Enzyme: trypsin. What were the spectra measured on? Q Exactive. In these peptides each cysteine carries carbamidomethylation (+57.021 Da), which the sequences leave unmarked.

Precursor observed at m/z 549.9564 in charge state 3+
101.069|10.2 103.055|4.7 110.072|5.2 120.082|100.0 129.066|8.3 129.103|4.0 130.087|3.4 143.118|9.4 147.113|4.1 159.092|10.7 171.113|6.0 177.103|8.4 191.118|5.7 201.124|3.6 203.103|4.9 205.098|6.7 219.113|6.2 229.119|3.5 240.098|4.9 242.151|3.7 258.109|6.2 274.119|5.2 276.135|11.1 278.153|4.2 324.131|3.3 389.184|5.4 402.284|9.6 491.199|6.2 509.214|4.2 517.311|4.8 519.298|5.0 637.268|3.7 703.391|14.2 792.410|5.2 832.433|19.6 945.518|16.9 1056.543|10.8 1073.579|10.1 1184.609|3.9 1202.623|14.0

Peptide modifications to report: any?
Nope.

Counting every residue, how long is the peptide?
It contains 14 residues.

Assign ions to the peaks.
ion	m/z
a(2)	101.069
imm F	120.082
b(2)	129.066
y(1)-H2O	129.103
y(1)-NH3	130.087
AV-CO internal	143.118
y(1)	147.113
imm W	159.092
AV internal	171.113
GF-CO internal	177.103
FA-CO internal	191.118
VE-CO internal	201.124
GF internal	205.098
FA internal	219.113
VE internal	229.119
EQ-H2O internal	240.098
QL internal	242.151
EQ internal	258.109
b(3)	276.135
y(3)	402.284
y(4)	517.311
y(5)	703.391
y(6)	832.433
y(7)	945.518
y(8)-NH3	1056.543
y(8)	1073.579
y(9)-H2O	1184.609
y(9)	1202.623

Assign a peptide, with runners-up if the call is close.
AGFAVEQLEWDRVK [secure]
Probably co-isolated: EGHANQAFSWLQMK/3 at m/z 549.60, with y(2) 278.153, b(3) 324.131, b(5) 509.214, y(4) 519.298, b(6) 637.268, y(6) 792.410